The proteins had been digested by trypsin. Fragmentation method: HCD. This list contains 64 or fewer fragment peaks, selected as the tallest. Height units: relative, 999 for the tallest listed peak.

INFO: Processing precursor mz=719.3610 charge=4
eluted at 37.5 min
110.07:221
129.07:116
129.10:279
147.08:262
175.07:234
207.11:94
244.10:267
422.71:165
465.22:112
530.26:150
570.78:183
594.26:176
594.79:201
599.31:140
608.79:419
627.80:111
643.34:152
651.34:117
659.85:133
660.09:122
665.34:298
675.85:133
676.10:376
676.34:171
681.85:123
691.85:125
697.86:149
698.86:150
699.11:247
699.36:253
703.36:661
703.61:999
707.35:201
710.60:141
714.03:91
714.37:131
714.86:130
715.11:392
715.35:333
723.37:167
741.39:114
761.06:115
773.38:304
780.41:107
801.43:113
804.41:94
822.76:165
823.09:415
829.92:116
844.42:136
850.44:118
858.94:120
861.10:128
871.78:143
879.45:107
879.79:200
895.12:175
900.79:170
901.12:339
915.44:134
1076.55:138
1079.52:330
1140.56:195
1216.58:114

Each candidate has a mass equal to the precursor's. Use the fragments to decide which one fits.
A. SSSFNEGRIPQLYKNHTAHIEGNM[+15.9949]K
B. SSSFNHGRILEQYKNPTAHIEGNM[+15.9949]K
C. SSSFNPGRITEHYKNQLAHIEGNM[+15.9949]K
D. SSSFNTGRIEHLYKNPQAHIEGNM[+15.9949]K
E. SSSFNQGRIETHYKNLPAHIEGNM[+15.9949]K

D
Matched b and y ions per candidate: 14 for A, 13 for B, 13 for C, 24 for D and 13 for E.

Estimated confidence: 99%
Peak assignments:
ion	m/z
y4	465.22
y5	594.26
y6	707.35
y7(2+)	422.71
y8	915.44
y10	1140.56
y10(2+)	570.78
y11(2+)	627.80
y12(2+)	691.85
y13(2+)	773.38
y14(2+)	829.92
y15(3+)	599.31
y21(3+)	822.76
y22(3+)	871.78
y23(3+)	900.79
y23(4+)	675.85
b2	175.07
b10	1079.52
b11	1216.58
b11(2+)	608.79
b12(2+)	665.34
b19(3+)	723.37
b20(3+)	761.06
b22(3+)	823.09
b23(3+)	861.10
y1-18	129.10
y5-64	530.26
y6-64	643.34
y7-64	780.41
y10-64	1076.55
y12-64(2+)	659.85
y13-64(2+)	741.39
b3-18	244.10
b15-18(2+)	858.94
a2	147.08
precursor-64(4+)	703.36
precursor-18(4+)	714.86
precursor-17(4+)	715.11
int. PQAHIE	676.34
Imm-H	110.07
y23(4+) 13C	676.10
precursor-64(4+) 13C	703.61
precursor-17(4+) 13C	715.35
y23(3+) 13C	901.12